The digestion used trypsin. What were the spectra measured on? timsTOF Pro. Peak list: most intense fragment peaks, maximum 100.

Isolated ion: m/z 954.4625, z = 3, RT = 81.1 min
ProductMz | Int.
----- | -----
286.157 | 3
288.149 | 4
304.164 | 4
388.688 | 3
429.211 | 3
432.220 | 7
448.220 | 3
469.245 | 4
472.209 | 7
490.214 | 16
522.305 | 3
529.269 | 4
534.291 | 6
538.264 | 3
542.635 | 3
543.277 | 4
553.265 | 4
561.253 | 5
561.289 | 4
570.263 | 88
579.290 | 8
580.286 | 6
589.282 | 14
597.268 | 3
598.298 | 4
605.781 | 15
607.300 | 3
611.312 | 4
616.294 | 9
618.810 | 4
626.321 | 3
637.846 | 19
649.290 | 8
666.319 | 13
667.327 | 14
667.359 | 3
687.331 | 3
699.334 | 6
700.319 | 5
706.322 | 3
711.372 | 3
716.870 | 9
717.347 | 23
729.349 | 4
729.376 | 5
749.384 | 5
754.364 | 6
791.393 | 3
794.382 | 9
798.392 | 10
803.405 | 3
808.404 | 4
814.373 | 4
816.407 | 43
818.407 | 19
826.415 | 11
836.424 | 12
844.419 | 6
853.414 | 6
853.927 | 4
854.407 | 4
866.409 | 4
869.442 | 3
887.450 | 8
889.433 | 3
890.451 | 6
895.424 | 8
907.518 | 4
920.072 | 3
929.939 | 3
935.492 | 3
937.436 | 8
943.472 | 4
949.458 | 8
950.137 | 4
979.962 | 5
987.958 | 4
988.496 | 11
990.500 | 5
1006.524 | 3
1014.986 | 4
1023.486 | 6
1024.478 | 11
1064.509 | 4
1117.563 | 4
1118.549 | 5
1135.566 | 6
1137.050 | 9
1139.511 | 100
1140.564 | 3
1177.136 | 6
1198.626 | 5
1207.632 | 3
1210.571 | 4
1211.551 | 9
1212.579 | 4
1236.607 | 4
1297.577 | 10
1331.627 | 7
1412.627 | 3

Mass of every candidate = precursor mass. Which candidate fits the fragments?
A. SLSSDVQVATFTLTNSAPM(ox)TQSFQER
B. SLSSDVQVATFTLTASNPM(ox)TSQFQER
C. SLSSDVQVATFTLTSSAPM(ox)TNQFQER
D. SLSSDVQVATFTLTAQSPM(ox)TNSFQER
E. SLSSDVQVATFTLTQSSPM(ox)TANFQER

SLSSDVQVATFTLTNSAPM(ox)TQSFQER (A).

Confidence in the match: 95%
Fragment annotation: 1139.51 -> y9, 570.26 -> y9^2+, 816.41 -> b8, 717.35 -> b7, 490.21 -> b5, 605.78 -> y10^2+, 589.28 -> b6, 666.32 -> y5, 988.50 -> b10, 798.39 -> b8-18, 1297.58 -> y11, 794.38 -> y6, 1137.05 -> y20^2+, 579.29 -> y4, 895.42 -> y7, 649.29 -> y11^2+, 937.44 -> y16^2+, 887.45 -> b9, 472.21 -> b5-18, 432.22 -> y3, 1023.49 -> y18^2+, 699.33 -> b7-18, 1135.57 -> b11, 561.25 -> y9-18^2+, 1118.55 -> b11-17, 700.32 -> b7-17, 1210.57 -> y10, 1064.51 -> y19-17^2+, 987.96 -> y17^2+, 1014.99 -> y18-17^2+, 1236.61 -> b12, 1117.56 -> b11-18, 304.16 -> y2, 561.29 -> y4-18, 538.26 -> y9-64^2+, 706.32 -> y12^2+, 869.44 -> b9-18, 597.27 -> y10-17^2+, 388.69 -> y6-18^2+, 448.22 -> y7^2+